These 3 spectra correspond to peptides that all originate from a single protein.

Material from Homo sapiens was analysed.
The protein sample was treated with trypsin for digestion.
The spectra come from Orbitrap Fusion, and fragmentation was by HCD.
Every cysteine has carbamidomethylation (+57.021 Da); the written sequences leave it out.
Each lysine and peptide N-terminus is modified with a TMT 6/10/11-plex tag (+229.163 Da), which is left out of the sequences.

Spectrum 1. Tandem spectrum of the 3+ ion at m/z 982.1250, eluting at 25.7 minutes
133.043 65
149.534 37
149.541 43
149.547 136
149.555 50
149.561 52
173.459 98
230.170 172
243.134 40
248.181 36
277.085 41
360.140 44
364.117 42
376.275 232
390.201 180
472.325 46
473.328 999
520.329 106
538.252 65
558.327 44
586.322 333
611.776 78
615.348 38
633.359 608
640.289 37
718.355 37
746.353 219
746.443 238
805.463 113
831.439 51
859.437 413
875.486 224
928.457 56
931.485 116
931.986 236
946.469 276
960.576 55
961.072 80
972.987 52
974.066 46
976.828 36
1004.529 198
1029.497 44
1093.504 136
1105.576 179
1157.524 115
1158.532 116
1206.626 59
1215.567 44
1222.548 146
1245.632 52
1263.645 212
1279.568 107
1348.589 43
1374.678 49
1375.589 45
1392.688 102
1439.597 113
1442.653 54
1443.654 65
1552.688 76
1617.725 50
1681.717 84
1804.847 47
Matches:
1) CPVCLSM(+15.99)EGCLEGTTEEICPK (99%)
Peak assignments: Imm-C(cam) 133.043 | intact tag 230.170 | internal LE 243.134 | internal M(+15.99)E 277.085 | internal TEE 360.140 | internal SM(+15.99)E 364.117 | y1 376.275 | b1 390.201 | y2 473.328 | a3 558.327 | b3 586.322 | y3-H2O 615.348 | y3 633.359 | a4 718.355 | b4 746.353 | y4 746.443 | a5 831.439 | b5 859.437 | y5 875.486 | b6-H2O 928.457 | b6 946.469 | y6 1004.529 | b7 1093.504 | y7 1105.576 | y8 1206.626 | b9-CH4SO 1215.567 | b8 1222.548 | y9-H2O 1245.632 | y9 1263.645 | b9 1279.568 | y10-H2O 1374.678 | y10 1392.688 | b10 1439.597 | b11 1552.688 | b12-CH4SO 1617.725 | b12 1681.717

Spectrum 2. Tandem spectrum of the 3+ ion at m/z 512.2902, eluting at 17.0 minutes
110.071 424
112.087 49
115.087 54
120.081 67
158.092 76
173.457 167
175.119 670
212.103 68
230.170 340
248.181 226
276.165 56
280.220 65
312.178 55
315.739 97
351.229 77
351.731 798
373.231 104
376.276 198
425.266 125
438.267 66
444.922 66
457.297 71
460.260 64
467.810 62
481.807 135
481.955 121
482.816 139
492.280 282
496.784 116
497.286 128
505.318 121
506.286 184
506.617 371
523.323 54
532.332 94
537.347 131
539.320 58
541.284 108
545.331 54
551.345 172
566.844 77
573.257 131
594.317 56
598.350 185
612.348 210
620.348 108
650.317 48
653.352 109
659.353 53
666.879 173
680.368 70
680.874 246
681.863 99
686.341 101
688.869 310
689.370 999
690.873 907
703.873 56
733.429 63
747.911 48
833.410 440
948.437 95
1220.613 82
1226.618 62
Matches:
1) KDFLTCHR (99%)
Peak assignments: Imm-H 110.071 | Imm-R-NH3 112.087 | Imm-F 120.081 | y1-NH3 158.092 | y1 175.119 | intact tag 230.170 | y2 312.178 | b2 2+ 351.731 | b3 2+ 425.266 | b4 2+ 481.807 | prec-H2O 3+ 506.286 | prec-NH3 3+ 506.617 | b5-H2O 2+ 523.323 | b5 2+ 532.332 | y4 573.257 | b6 2+ 612.348 | b7 2+ 680.874 | y5 686.341 | y6 833.410 | y7 948.437

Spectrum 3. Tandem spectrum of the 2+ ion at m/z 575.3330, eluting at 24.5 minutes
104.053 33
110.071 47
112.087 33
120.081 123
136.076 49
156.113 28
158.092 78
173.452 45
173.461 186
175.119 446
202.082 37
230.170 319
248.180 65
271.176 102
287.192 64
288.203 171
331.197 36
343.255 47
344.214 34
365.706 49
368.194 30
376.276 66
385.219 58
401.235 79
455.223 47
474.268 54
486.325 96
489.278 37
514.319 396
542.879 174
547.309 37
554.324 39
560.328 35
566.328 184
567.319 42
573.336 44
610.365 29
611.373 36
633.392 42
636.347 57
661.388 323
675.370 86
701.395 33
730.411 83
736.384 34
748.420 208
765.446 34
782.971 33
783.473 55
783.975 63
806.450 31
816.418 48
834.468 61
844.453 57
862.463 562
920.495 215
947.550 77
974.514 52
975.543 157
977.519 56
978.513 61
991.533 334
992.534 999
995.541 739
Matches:
1) GGGIFSNLR (99%)
Peak assignments: Imm-R-NH3 112.087 | Imm-F 120.081 | y1-NH3 158.092 | y1 175.119 | internal SN 202.082 | intact tag 230.170 | y2-NH3 271.176 | b1 287.192 | y2 288.203 | b2 344.214 | y3-NH3 385.219 | b3 401.235 | a4 486.325 | y4 489.278 | b4 514.319 | prec-H2O 2+ 566.328 | a5 633.392 | y5 636.347 | b5 661.388 | b6-H2O 730.411 | b6 748.420 | y7 806.450 | a7 834.468 | b7-H2O 844.453 | b7 862.463 | a8 947.550 | b8 975.543

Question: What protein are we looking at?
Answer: CD177 antigen (CD177, Q8N6Q3).

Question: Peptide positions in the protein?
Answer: CPVCLSMEGCLEGTTEEICPK (133-153), GGGIFSNLR (167-175), KDFLTCHR (206-213).

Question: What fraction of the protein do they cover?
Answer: 38 of 437 amino acid residues (9%).